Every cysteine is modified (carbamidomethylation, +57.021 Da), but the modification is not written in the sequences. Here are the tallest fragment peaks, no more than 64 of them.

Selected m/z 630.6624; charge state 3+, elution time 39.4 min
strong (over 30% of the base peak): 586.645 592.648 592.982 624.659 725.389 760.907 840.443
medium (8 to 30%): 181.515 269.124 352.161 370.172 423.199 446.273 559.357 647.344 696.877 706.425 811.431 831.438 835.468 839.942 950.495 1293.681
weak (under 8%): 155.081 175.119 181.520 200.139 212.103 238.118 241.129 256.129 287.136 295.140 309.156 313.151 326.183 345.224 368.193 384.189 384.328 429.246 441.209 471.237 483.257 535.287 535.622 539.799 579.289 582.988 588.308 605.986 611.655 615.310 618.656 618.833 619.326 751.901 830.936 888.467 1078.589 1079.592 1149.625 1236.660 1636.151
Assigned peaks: [(155.081, "int GP"), (175.119, "y1"), (200.139, "int AK"), (212.103, "b3"), (238.118, "int PGT-H2O"), (241.129, "a4"), (256.129, "int PGT"), (269.124, "b4"), (287.136, "int GTAG"), (313.151, "int GPGT"), (345.224, "y3"), (352.161, "b5-H2O"), (370.172, "b5"), (384.189, "int PGTAG"), (423.199, "b6-H2O"), (429.246, "y4-NH3"), (441.209, "b6"), (446.273, "y4"), (483.257, "int PGTAGV"), (539.799, "y9^2+"), (559.357, "y5"), (579.289, "b8-H2O"), (592.648, "y18^3+"), (592.982, "y18^3+ 13C"), (611.655, "y19^3+"), (618.833, "y11^2+"), (624.659, "precursor-H2O^3+"), (647.344, "y12^2+"), (696.877, "y13^2+"), (706.425, "y6"), (725.389, "y14^2+"), (751.901, "y15-H2O^2+"), (760.907, "y15^2+"), (811.431, "y16^2+"), (830.936, "y17-H2O^2+"), (831.438, "y17-H2O^2+ 13C"), (835.468, "y7"), (839.942, "y17^2+"), (840.443, "y17^2+ 13C"), (888.467, "y18^2+"), (950.495, "y8"), (1078.589, "y9"), (1079.592, "y9 13C"), (1149.625, "y10"), (1236.660, "y11"), (1293.681, "y12")]
Putative peptide: GGPGTAGVGSAKDEFLTAVR [99%]
Modifications: none | Error: +0.6 ppm | Share of listed intensity explained: 87% | Source protein: Uncharacterized protein (CHLRE_13g562250v5, A0A2K3CZ11) | Protein positions: 1293-1312 | Species: Chlamydomonas reinhardtii | Stretches of unproven order: A18-V19

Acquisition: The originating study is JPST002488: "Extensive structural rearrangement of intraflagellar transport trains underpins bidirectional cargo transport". The sample derives from Chlamydomonas reinhardtii. Deciliated cilia cross-linked in situ with 1 mM DSSO, acetone precipitated, reduced, alkylated, digested with trypsin/LysC, C18 desalted, fractionated by Superdex 30 size exclusion chromatography; Orbitrap Eclipse LC-MS with FAIMS at several compensation voltages. Sample conditions: strain: CC-4422 (dhc1b-3, mt+); genotype: dhc1b-3 temperature-sensitive dynein-2 heavy chain mutant; material: cilia; treatment: 34 °C for 10 hours, in situ DSSO cross-linking; medium: Tris-acetate-phosphate (TAP); extract: DSSO cross-linked peptides, size exclusion chromatography fraction; fraction: SEC C4. The digestion used trypsin. Data were collected on Orbitrap Eclipse.